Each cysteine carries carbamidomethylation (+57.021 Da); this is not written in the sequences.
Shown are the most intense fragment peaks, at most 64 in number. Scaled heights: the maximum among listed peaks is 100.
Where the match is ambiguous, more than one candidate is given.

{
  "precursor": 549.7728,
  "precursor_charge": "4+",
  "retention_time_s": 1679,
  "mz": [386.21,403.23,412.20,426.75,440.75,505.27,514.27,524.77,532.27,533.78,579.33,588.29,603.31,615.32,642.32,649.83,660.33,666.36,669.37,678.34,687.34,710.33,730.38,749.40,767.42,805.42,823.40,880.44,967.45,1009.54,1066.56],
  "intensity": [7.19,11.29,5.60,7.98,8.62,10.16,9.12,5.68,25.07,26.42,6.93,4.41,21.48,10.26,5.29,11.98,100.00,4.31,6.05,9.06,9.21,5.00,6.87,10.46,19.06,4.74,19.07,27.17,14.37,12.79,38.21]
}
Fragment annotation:
403.23,y4
532.27,y5 +E
603.31,y6 +A
660.33,y7 +G
823.40,y8 +Y
412.20,y8^2
967.45,y10 +SG
579.33,b5
666.36,b6 +S
767.42,b7 +T
440.75,b8^2 +I
1009.54,b9 +E
505.27,b9^2
1066.56,b10 +G
533.78,b10^2
615.32,b11^2 +Y
687.34,b13^2 +SG
386.21,y4-17
514.27,y5-18
642.32,y7-18
749.40,b7-18
524.77,b10-18^2
649.83,b12-18^2
678.34,b13-18^2
Proposed sequence: KAHELSTIEGYSGYGAEQGAK, 99%
PTMs: none | Theoretical neutral mass: 2195.0495 Da | Share of listed intensity explained: 87% | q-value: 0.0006 | Neutral mass: 2195.062 Da | Residues whose order the peaks leave open: K1-L5, S12-G13, Q18-K21

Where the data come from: The sample was prepared from Arabidopsis thaliana. Conditions of this sample: strain: Col-0; time: 2.5 weeks growth; medium: soil, 16 hour photoperiod. Protease used: trypsin. MS/MS acquired on Q Exactive.